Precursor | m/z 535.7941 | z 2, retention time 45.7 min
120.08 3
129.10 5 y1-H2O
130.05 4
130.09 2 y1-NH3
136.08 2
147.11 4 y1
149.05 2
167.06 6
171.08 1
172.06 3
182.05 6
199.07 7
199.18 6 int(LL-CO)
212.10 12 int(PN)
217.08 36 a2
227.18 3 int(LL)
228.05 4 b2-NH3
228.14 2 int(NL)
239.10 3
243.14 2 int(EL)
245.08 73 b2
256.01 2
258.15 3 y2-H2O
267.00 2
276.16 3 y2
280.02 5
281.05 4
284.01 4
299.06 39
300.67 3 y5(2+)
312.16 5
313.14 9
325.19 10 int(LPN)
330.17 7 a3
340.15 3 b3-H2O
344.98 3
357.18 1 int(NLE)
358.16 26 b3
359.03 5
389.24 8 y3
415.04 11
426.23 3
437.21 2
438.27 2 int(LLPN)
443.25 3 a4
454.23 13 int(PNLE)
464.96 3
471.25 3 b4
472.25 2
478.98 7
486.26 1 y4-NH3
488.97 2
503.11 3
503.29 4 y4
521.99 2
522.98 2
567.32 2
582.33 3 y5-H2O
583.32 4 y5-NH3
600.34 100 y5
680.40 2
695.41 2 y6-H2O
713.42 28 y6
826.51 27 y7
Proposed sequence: N[+0.9840]ELLPNLEK
Match confidence: 90%
Other candidates: N[+0.9840]ELIPNLEK (10%)
I/L variants: identical fragment masses.
Mods: deamidation on N1; Monoisotopic mass: 1069.5655 Da; Explained intensity: 72%; Residues whose order the peaks leave open: N1-E2

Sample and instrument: The biological material was derived from Homo sapiens. The digestion used trypsin. Fragmentation type: HCD.